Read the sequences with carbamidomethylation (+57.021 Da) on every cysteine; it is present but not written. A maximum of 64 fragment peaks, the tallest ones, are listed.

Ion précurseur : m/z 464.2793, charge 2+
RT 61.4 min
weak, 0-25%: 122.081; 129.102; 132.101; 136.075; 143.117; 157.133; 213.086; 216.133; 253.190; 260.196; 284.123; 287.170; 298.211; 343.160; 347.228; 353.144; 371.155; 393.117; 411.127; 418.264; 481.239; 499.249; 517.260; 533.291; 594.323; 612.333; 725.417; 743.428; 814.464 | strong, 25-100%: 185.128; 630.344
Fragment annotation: 132.101 y1, 157.133 a2, 185.128 b2, 213.086 internal PD, 216.133 internal SK, 260.196 y2, 284.123 internal PDA, 287.170 internal ASK, 298.211 b3, 347.228 y3, 371.155 internal PDAS, 418.264 y4, 499.249 internal PDASK, 533.291 y5, 612.333 y6-H2O, 630.344 y6, 725.417 y7-H2O, 743.428 y7, 814.464 y8
Candidates: {"IAIPDASKL": 0.99}
PTMs: none; Formula: C42H74N10O13; Calculated monoisotopic mass: 926.5437 Da; Bond coverage: 8 of 8; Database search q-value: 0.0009; From protein: Dynactin subunit 3 (DCTN3, O75935); Protein positions: 76-84

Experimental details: The study looks for mycobacterial peptides presented by HLA molecules on THP-1 macrophages infected with BCG, to find new tuberculosis vaccine antigens. HLA class I (W6/32) peptides were eluted from infected cells under several conditions (live or heat-killed BCG, with or without IFN-gamma plus anti-IL10, harvested at 1 or 7 days). Each sample was split into two HPLC fraction pools. Recorded for this sample: organism: Homo sapiens infected with Mycobacterium bovis BCG; strain: THP-1; material: macrophage-like cells (PMA-differentiated); treatment: infection with BCG-GFP; extract: HLA class I-bound peptides (W6/32 immunoprecipitation); fraction: pooled odd HPLC fractions. Enzyme: none (no digestion step). The mass spectrometer used for acquisition was Orbitrap Fusion Lumos.